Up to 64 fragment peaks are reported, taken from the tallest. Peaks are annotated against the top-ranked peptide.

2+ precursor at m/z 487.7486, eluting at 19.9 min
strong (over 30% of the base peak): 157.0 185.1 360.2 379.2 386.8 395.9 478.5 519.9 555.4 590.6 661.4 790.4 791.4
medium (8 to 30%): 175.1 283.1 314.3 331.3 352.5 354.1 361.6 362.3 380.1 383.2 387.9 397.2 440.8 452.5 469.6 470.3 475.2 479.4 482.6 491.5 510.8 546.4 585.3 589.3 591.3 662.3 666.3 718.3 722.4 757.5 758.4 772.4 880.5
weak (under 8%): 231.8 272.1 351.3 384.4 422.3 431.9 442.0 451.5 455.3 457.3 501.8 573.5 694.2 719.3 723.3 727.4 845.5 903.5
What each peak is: y1 = 175.1, y3 = 360.2, y4 = 475.2, y5 = 590.6, y6 = 661.4, y6²⁺ = 331.3, y7 = 790.4, y7²⁺ = 395.9, y8 = 903.5, y8²⁺ = 452.5, b2 = 185.1, b3 = 314.3, y4-H2O = 457.3, a2 or y1-H2O = 157.0, y7-H2O or a8 = 772.4, parent-H2O²⁺ = 478.5, y6 isotope = 662.3, y7 isotope = 791.4
Rank 1: ALEADDKGR (0.99)
Formula: C39H67N13O16
Backbone bonds with an ion: 7 of 8
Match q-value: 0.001

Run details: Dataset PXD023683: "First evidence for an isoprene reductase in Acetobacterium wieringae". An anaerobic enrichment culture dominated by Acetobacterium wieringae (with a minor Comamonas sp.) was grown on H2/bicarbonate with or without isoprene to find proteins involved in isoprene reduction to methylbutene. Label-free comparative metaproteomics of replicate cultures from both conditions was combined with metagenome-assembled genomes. Conditions of this sample: organism: enrichment culture (Acetobacterium wieringae and Comamonas sp.); material: cells; medium: H2/bicarbonate minimal medium; treatment: no isoprene; time: 10 days. Enzymatic digestion was performed using trypsin. Fragmentation by HCD; spectra measured on Orbitrap Fusion Lumos. Fragments were measured at unit resolution, so match them within 0.5 m/z.